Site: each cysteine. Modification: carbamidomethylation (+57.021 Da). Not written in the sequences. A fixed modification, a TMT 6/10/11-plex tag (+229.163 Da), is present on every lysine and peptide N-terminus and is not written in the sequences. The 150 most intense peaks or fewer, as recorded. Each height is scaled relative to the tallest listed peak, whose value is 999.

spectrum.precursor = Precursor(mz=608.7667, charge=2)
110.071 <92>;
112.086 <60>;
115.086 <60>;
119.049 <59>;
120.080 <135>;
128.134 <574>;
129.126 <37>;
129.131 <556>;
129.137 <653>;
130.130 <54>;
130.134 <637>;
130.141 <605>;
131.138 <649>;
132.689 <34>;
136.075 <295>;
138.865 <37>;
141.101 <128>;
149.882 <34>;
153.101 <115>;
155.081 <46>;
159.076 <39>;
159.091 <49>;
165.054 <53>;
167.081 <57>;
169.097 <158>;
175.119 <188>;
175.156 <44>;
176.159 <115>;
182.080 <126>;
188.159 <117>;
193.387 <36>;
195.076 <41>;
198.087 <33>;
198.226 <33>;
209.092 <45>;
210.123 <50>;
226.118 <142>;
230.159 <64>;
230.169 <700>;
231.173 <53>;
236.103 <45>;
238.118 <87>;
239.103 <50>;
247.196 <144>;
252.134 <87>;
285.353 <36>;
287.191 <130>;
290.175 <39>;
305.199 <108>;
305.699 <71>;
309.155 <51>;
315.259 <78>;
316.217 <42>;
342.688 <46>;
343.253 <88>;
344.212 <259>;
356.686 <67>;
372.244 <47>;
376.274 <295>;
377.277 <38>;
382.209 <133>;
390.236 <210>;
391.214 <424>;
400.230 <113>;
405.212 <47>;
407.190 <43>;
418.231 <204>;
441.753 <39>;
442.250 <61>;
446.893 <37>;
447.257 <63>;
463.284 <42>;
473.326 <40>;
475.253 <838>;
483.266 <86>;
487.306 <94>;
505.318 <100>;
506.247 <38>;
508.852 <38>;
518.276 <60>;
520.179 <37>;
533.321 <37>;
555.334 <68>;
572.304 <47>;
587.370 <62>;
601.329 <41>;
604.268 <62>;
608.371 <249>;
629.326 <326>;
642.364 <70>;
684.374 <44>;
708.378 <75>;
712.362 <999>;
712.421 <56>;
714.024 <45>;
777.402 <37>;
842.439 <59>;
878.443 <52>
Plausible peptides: {"GMGPGT[Phospho]PAGY": "99%"}
Modifications: phosphorylation on T6
Formula: C47[13C]4H79N11[15N]O18PS
Matched intensity: 58%
Cleavages seen: 8 of 9
Protein: Splicing factor, proline- and glutamine-rich (SFPQ, P23246)
Organism: Homo sapiens
Measured neutral mass: 1215.519 Da
Peptide ends: one end was not made by the enzyme
Residues whose order the peaks leave open: P7-A8
Identified fragments:
| m/z | ion |
|---|---|
| 712.36 | b(6)-H3PO4 |
| 475.25 | b(3) |
| 230.17 | intact tag |
| 129.14 | reporter ion |
| 131.14 | reporter ion |
| 130.13 | reporter ion |
| 130.14 | reporter ion |
| 128.13 | reporter ion |
| 129.13 | reporter ion |
| 629.33 | b(5) |
| 136.08 | imm. Y |
| 390.24 | a(2) |
| 418.23 | b(2) |
| 226.12 | int(PAG) |
| 287.19 | b(1) |
| 182.08 | y(1) |
| 447.26 | a(3) |
| 130.13 | reporter ion |
| 231.17 | intact tag+i |
| 239.10 | y(2) |
| 572.30 | b(4) |
| 407.19 | y(4) |
| 601.33 | a(5) |
| 129.13 | reporter ion |

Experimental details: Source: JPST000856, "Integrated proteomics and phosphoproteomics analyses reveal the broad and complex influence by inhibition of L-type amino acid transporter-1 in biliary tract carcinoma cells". Sample: Homo sapiens. Recorded for this sample: strain: KKU-213; material: biliary tract cancer cells; extract: IMAC phosphopeptide enrichment. Protease for the digest: trypsin. Spectra were acquired on Q Exactive.